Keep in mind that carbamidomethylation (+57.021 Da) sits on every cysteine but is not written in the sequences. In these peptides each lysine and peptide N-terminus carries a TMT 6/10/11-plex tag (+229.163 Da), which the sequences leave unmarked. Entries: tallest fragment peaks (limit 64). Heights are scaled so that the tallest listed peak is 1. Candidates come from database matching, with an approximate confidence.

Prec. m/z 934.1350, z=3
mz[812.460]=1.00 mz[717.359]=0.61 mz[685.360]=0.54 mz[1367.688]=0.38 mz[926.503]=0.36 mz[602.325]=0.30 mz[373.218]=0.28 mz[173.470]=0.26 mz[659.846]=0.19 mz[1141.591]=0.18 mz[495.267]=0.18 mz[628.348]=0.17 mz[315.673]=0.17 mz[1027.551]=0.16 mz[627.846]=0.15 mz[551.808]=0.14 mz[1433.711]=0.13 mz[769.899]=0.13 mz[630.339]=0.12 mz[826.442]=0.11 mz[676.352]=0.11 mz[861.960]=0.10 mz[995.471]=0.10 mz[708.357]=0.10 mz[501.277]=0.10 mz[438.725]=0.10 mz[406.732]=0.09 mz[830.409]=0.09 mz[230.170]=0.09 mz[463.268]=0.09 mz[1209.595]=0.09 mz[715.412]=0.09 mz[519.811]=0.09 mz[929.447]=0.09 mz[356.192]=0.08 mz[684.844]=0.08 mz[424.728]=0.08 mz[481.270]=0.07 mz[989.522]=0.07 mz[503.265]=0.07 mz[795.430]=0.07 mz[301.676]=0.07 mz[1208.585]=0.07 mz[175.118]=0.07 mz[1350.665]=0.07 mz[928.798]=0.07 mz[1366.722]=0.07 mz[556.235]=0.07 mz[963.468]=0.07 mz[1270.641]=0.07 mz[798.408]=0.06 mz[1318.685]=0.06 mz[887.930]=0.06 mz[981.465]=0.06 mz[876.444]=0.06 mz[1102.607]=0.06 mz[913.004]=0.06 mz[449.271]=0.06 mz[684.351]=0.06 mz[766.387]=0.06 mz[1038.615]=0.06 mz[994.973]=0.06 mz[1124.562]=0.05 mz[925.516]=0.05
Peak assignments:
175.118: y1 +R
373.218: y3 +PT
501.277: y4 +Q
602.325: y5 +T
715.412: y6 +I
812.460: y7 +P
406.732: y7 2+
926.503: y8 +N
1027.551: y9 +T
1141.591: y10 +N
1270.641: y11 +E
1367.688: y12 +P
684.351: y12 2+
630.339: b3 +RED
315.673: b3 2+
876.444: b5 +M[+15.9949]V
438.725: b5 2+
989.522: b6 +I
495.267: b6 2+
1102.607: b7 +L
551.808: b7 2+
1318.685: b9 +TD
659.846: b9 2+
1433.711: b10 +D
717.359: b10 2+
830.409: b12 2+ +PE
994.973: b15 2+ +NTN
356.192: y3-NH3
795.430: y7-NH3
1124.562: y10-NH3
1350.665: y12-NH3
1038.615: b7-CH4SO
708.357: b10-H2O 2+
929.447: b14-NH3 2+
556.235: internal-PENTN
230.170: tag ion
995.471: b15 2+ isotope
Candidates:
- REDM[+15.9949]VILTDDPENTNPITQPTR (almost certain)
PTMs: oxidation on M4
Chemical formula: C114[13C]4H195N32[15N]O43S
Calculated monoisotopic mass: 2799.3912 Da
Mass error: -2.9 ppm
Protein: Peptidase C14 caspase domain-containing protein (CTHT_0074520, G0SI51)
Neutral mass: 2799.383 Da

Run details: The sample was sourced from Thermochaetoides thermophila. The study asks how the thermophilic fungus Chaetomium thermophilum adapts to high temperature. Mycelia grown for 3 days at the minimum, optimum and maximum growth temperatures (30, 50 and 55 °C) were compared by TMT-labelled quantitative proteomics and HILIC-enriched N-glycoproteomics. Experimental condition: strain: CGMCC 3.17990; material: mycelium; medium: CCM medium; time: 3 days growth; temperature: 30, 50 and 55 °C mixed in one TMT set; fraction: 6. Digestion protease: trypsin. These are HCD spectra acquired on Q Exactive Plus.